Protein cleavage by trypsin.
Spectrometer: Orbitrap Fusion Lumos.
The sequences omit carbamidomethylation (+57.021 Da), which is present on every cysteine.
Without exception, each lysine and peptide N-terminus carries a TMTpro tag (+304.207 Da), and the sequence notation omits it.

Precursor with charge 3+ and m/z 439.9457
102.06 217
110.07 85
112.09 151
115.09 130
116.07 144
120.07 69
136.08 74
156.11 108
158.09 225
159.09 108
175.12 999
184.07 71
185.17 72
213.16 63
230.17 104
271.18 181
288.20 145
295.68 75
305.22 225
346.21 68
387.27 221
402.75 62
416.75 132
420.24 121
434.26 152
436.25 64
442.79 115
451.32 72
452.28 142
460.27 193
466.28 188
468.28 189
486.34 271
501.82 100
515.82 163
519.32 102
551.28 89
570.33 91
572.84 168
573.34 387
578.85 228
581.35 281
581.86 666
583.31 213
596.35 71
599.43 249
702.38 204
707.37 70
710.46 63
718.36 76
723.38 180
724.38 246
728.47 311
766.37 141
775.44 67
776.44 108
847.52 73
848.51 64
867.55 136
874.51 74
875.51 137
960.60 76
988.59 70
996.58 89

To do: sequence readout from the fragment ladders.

The precursor at m/z 439.9457, charge 3+, has a neutral mass of 1316.815 Da.

Reading from the C-terminal end, the y series starts at water plus a proton (19.018):
y1 175.12: +156.10 = R
y2 288.20: +113.08 = L/I
y3 387.27: +99.07 = V
y4 486.34: +99.07 = V
y5 599.43: +113.09 = L/I
y6 728.47: +129.04 = E
End of the y ladder to MH+: 589.35 = a gap that fits E + R, or V + W, after taking off the terminal +304.21 (order open)

Combined: <589.35>ELVVLR. These steps give only the mass of each gap. L is written for L/I.

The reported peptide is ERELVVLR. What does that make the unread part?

The gap of 589.35 is (tmtpro)-ER, calculated 589.351.
Its calculated mass is 1316.810 Da, and the precursor gives 1316.815.

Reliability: 0.99
Labelled peaks: 102.06: imm E, 112.09: imm R-17, 158.09: y1-17, 175.12: y1, 185.17: int. LV-28, 213.16: int. LV, 271.18: y2-17, 288.20: y2, 295.68: b2^2, 305.22: whole tag, 387.27: y3, 416.75: b4^2, 434.26: b1, 442.79: y7^2, 466.28: b5^2, 486.34: y4, 515.82: b6^2, 573.34: b2-17, 599.43: y5, 702.38: b3-17, 710.46: y6-18, 728.47: y6, 867.55: y7-17